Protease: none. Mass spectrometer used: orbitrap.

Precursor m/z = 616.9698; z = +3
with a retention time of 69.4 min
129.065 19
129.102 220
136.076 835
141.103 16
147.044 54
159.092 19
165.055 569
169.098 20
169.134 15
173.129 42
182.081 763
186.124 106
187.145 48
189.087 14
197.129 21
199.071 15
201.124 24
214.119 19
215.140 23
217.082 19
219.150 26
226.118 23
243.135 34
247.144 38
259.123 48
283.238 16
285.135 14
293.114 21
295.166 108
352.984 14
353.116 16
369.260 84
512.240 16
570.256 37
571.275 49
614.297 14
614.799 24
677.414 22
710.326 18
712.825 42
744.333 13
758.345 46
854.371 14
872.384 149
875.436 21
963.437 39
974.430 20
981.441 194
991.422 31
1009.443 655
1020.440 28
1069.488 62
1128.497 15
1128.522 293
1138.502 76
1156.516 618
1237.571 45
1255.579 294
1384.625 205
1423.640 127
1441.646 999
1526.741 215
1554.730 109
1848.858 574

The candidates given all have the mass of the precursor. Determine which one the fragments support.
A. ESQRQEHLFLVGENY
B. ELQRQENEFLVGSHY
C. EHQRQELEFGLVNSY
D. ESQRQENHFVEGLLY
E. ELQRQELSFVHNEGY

ESQRQENHFVEGLLY, choice D.

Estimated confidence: 99%
Ion assignments: imm Y = 136.076, y1 = 182.081, a2 = 189.087, b2-18 = 199.071, b2 = 217.082, internal FV-28 = 219.150, internal FV = 247.144, internal HF = 285.135, y2 = 295.166, b6 = 758.345, b7-18 = 854.371, b7 = 872.384, b8 = 1009.443, a9 = 1128.522, b9-18 = 1138.502, b9 = 1156.516, b10-18 = 1237.571, b10 = 1255.579, b11 = 1384.625, b12-18 = 1423.640, b12 = 1441.646, a13 = 1526.741, b13 = 1554.730